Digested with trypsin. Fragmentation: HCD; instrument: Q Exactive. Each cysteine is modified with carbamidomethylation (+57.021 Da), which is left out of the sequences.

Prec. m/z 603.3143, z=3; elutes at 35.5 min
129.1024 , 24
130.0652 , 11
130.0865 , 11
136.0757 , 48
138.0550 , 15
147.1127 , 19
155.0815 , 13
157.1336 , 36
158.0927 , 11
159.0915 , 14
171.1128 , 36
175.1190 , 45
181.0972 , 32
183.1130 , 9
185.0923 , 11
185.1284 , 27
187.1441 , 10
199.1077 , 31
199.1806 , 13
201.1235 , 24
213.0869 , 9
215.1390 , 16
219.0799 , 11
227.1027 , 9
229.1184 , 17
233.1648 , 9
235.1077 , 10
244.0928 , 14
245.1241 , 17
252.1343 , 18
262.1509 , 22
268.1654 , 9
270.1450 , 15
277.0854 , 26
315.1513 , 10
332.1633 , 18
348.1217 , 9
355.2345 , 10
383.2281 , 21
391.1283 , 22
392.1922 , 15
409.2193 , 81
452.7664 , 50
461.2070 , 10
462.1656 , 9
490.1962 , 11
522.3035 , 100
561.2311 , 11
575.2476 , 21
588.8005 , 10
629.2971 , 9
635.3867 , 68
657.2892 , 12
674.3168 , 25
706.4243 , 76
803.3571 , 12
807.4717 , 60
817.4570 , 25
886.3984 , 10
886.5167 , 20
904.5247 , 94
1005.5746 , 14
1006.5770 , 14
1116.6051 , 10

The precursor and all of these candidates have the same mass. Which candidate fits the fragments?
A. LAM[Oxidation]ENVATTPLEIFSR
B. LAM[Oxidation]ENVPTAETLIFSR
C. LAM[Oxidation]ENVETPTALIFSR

C
Totals of matched b and y ions: 9 for A, 10 for B and 16 for C.

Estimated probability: 0.98
Peak annotations: y1 at 175.1190; y2 at 262.1509; y3 at 409.2193; y4 at 522.3035; y5 at 635.3867; y6 at 706.4243; y7 at 807.4717; y8 at 904.5247; y8²⁺ at 452.7664; y9 at 1005.5746; b2 at 185.1284; b3 at 332.1633; b4 at 461.2070; b5 at 575.2476; b6 at 674.3168; b7 at 803.3571; y1-NH3 at 158.0927; y2-NH3 at 245.1241; y3-NH3 at 392.1922; y8-H2O at 886.5167; y10-H2O at 1116.6051; b3-CH4SO at 268.1654; b6-NH3 at 657.2892; b8-H2O at 886.3984; a2 at 157.1336; int. TP-CO at 171.1128; int. TP-H2O at 181.0972; int. TP at 199.1077; int. VE-CO at 201.1235; int. AM[Oxidation] at 219.0799; int. VE at 229.1184; int. FS at 235.1077; int. EN at 244.0928; int. PTA-H2O at 252.1343; int. PTA at 270.1450; int. M[Oxidation]E at 277.0854; int. AM[Oxidation]E at 348.1217; int. PTAL at 383.2281; int. M[Oxidation]EN at 391.1283; int. AM[Oxidation]EN at 462.1656; int. M[Oxidation]ENV at 490.1962; y9 isotope at 1006.5770